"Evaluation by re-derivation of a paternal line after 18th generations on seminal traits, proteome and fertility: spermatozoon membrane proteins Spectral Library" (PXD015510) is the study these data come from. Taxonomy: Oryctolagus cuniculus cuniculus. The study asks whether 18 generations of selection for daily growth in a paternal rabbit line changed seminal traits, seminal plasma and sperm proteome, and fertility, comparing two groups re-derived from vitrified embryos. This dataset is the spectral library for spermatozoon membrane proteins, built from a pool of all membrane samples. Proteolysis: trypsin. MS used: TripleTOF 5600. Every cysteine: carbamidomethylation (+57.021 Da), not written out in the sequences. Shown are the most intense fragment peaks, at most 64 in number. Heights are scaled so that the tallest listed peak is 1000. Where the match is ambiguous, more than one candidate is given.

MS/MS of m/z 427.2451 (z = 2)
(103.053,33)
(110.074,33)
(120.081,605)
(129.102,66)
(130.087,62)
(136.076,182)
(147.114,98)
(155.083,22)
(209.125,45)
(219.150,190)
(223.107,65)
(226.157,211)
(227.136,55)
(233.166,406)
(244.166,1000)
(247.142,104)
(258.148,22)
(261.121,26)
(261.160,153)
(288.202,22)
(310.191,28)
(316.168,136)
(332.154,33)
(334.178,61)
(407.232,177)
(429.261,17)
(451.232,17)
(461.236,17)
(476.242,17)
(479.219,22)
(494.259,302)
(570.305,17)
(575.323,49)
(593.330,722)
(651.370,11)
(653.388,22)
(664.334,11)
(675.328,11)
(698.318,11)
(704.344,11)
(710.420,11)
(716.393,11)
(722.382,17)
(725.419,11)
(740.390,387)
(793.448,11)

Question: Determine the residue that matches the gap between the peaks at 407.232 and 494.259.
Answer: Gap of 87.027 observed, consistent with residue mass 87.032 for serine (S).

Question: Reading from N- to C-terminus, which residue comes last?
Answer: Lysine (K)

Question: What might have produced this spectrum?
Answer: LFVSYPK (prob. 99%)

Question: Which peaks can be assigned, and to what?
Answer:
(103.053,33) [?]
(110.074,33) [?]
(120.081,605) [immonium F]
(129.102,66) [y1-H2O]
(130.087,62) [y1-NH3]
(136.076,182) [immonium Y]
(147.114,98) [y1]
(155.083,22) [?]
(209.125,45) [?]
(219.150,190) [internal FV-CO]
(223.107,65) [?]
(226.157,211) [y2-H2O]
(227.136,55) [y2-NH3]
(233.166,406) [a2]
(244.166,1000) [y2]
(247.142,104) [internal FV]
(258.148,22) [?]
(261.121,26) [?]
(261.160,153) [b2]
(288.202,22) [?]
(310.191,28) [?]
(316.168,136) [internal FVS-H2O]
(332.154,33) [?]
(334.178,61) [internal FVS]
(407.232,177) [y3]
(429.261,17) [?]
(451.232,17) [?]
(461.236,17) [?]
(476.242,17) [y4-H2O]
(479.219,22) [?]
(494.259,302) [y4]
(570.305,17) [?]
(575.323,49) [y5-H2O]
(593.330,722) [y5]
(651.370,11) [?]
(653.388,22) [?]
(664.334,11) [?]
(675.328,11) [?]
(698.318,11) [?]
(704.344,11) [?]
(710.420,11) [?]
(716.393,11) [?]
(722.382,17) [y6-H2O]
(725.419,11) [?]
(740.390,387) [y6]
(793.448,11) [?]

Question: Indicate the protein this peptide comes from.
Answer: Hemoglobin subunit zeta (GLNE3, A0A1K0GY72), residues 33 to 39; the same sequence is also encoded elsewhere (other genes: 1).

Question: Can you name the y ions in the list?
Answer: y1, y2, y3, y4, y5 and y6.

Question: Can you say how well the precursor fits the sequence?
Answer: The mass error is +1.3 ppm, as the calculated m/z is 427.2445.

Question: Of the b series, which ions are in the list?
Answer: b2.